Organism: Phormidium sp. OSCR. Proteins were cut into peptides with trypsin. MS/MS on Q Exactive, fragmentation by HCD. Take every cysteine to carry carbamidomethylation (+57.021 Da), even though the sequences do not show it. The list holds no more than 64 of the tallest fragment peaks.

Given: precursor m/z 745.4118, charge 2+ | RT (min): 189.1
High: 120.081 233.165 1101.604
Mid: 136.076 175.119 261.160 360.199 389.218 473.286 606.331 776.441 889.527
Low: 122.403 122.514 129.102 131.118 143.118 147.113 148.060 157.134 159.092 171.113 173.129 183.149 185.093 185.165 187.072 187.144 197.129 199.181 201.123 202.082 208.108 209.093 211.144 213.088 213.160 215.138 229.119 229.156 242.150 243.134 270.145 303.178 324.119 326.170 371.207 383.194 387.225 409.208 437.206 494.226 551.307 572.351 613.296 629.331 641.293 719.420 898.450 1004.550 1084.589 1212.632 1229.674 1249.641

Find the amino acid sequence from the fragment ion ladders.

Precursor (2+) at m/z 745.4118: neutral mass 1488.809 Da.

Series: y; read from: C-terminus; start: water plus a proton (19.018):
y1 175.119: +156.101 = R
y2 303.178: +128.059 = Q
y3 360.199: +57.021 = G
y4 473.286: +113.087 = L/I
y5 572.351: +99.065 = V
y6 719.420: +147.069 = F
y7 776.441: +57.021 = G
y8 889.527: +113.086 = L/I
y9 1004.550: +115.023 = D
y10 1101.604: +97.054 = P
y11 1229.674: +128.070 = Q
Going from the last y ion to the whole peptide (MH+): 260.14 = maybe F + L/I; order not shown

From the N-terminus, the b series, with one proton (1.007) as its origin:
b2 261.160: +260.153 = maybe F + L/I; order not shown
b3 389.218: +128.058 = Q

So far the sequence reads <gap 260.153>QPDLGFVLGQR, with masses in place of the unread parts. L = Leu or Ile.

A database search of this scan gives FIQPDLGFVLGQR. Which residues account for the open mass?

FI accounts for the 260.153 gap (calc. 260.152).
Its calculated mass is 1488.809 Da, and the precursor gives 1488.809.

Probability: 99%
Peak assignments:
| m/z | ion |
|---|---|
| 1101.604 | y10 |
| 233.165 | a2 |
| 120.081 | immonium F |
| 606.331 | y11-H2O²⁺ |
| 261.160 | b2 |
| 776.441 | y7 |
| 889.527 | y8 |
| 389.218 | b3 |
| 360.199 | y3 |
| 175.119 | y1 |
| 473.286 | y4 |
| 572.351 | y5 |
| 242.150 | int. IQ |
| 201.123 | int. DL-CO |
| 1004.550 | y9 |
| 1229.674 | y11 |
| 719.420 | y6 |
| 213.088 | int. PD |
| 1212.632 | y11-NH3 |
| 143.118 | int. LG-CO |
| 185.165 | int. VL-CO |
| 551.307 | y10²⁺ |
| 171.113 | int. LG |
| 229.119 | int. DL |
| 326.170 | int. PDL |
| 213.160 | int. VL |
| 303.178 | y2 |
| 371.207 | b3-H2O |
| 383.194 | int. PDLG |
| 185.093 | int. PD-CO |
| 629.331 | int. PDLGFV |